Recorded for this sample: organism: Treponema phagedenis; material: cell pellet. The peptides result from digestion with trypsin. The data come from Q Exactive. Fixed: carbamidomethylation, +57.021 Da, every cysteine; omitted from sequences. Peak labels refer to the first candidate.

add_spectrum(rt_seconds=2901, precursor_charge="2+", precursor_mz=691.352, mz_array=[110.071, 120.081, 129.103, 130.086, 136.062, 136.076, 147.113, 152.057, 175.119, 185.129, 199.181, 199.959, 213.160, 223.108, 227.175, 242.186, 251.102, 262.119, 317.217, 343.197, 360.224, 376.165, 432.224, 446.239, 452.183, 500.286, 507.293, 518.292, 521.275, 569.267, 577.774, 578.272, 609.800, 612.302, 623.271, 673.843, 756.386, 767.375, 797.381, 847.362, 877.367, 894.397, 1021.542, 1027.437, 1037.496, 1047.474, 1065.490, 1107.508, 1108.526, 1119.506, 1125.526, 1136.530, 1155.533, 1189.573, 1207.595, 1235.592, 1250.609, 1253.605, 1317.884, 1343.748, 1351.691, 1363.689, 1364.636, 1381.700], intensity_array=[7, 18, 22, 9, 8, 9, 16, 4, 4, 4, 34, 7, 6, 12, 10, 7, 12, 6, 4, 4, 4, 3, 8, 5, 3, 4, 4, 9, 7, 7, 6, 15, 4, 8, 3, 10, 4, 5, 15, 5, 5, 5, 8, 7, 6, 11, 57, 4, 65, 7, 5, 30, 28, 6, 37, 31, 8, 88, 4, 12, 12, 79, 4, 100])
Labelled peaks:
* 129.10 = y1-H2O
* 130.09 = y1-NH3
* 147.11 = y1
* 199.18 = a2
* 227.18 = b2
* 317.22 = y3
* 500.29 = y5-H2O
* 518.29 = y5
* 569.27 = y11-H2O 2+
* 578.27 = y11 2+
* 623.27 = b6
* 894.40 = y8-H2O
* 1037.50 = a10
* 1047.47 = b10-H2O
* 1065.49 = b10
* 1108.53 = a11
* 1119.51 = b11-NH3
* 1136.53 = b11
* 1155.53 = y11
* 1207.60 = a12
* 1235.59 = b12
* 1250.61 = y12-H2O
* 1381.70 = prec
Peptide: LLSGVDQISNAVK + a calcium ion in place of two protons (+37.947 Da) (site open) (90%)
Measured neutral mass: 1380.689 Da